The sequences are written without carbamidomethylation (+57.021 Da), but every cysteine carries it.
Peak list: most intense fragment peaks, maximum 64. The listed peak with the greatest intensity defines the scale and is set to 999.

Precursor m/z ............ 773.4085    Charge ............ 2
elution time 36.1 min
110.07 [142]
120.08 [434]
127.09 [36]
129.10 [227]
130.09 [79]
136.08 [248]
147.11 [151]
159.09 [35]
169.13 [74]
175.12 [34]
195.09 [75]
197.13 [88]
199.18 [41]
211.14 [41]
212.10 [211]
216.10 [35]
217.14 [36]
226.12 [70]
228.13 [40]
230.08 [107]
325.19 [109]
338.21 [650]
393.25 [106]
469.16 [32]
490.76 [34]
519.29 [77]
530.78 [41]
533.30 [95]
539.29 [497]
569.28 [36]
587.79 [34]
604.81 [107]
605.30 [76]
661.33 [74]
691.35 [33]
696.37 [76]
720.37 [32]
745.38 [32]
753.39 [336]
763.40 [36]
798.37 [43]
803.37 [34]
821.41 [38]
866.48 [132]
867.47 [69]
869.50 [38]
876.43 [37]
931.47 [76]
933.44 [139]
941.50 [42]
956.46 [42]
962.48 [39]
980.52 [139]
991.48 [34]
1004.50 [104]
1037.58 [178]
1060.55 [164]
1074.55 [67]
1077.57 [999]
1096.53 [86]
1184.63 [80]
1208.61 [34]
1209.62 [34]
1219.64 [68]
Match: [Gln->pyro-Glu]-QILMPNIGYGSNKK
Match confidence: 0.99
Not ruled out: none in contention
Modifications: cyclisation to pyroglutamate on the N-terminus; Chemical formula: C69H112N18O20S; Monoisotopic mass: 1544.8021 Da; Organism: Homo sapiens; Observed mass: 1544.802 Da; Order taken from the database: Q1-L3, G10-K13
Interpreted peaks:
110.07 [142] (?)
120.08 [434] (?)
127.09 [36] (?)
129.10 [227] (y1-H2O)
130.09 [79] (y1-NH3)
136.08 [248] (imm Y)
147.11 [151] (y1)
159.09 [35] (?)
169.13 [74] (?)
175.12 [34] (?)
195.09 [75] (?)
197.13 [88] (a2)
199.18 [41] (?)
211.14 [41] (?)
212.10 [211] (internal-PN)
216.10 [35] (?)
217.14 [36] (?)
226.12 [70] (?)
228.13 [40] (internal-NI)
230.08 [107] (?)
325.19 [109] (internal-PNI)
338.21 [650] (b3)
393.25 [106] (?)
469.16 [32] (?)
490.76 [34] (y9²⁺)
519.29 [77] (?)
530.78 [41] (y10-NH3²⁺)
533.30 [95] (y5)
539.29 [497] (y10²⁺)
569.28 [36] (?)
587.79 [34] (?)
604.81 [107] (y11²⁺)
605.30 [76] (?)
661.33 [74] (?)
691.35 [33] (b13-H2O²⁺)
696.37 [76] (y6)
720.37 [32] (?)
745.38 [32] (?)
753.39 [336] (y7)
763.40 [36] (?)
798.37 [43] (?)
803.37 [34] (?)
821.41 [38] (?)
866.48 [132] (y8)
867.47 [69] (?)
869.50 [38] (?)
876.43 [37] (?)
931.47 [76] (?)
933.44 [139] (?)
941.50 [42] (?)
956.46 [42] (?)
962.48 [39] (?)
980.52 [139] (y9)
991.48 [34] (?)
1004.50 [104] (?)
1037.58 [178] (?)
1060.55 [164] (y10-NH3)
1074.55 [67] (?)
1077.57 [999] (y10)
1096.53 [86] (?)
1184.63 [80] (?)
1208.61 [34] (y11)
1209.62 [34] (y11 isotope)
1219.64 [68] (?)

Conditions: Derived from Homo sapiens. Sample details: run type: fraction series; strain: Hep3B; material: cells; health: hepatocellular carcinoma; method: Q Exactive, data-dependent LC-MS/MS; fraction: fraction 14. Fragmentation mode: HCD.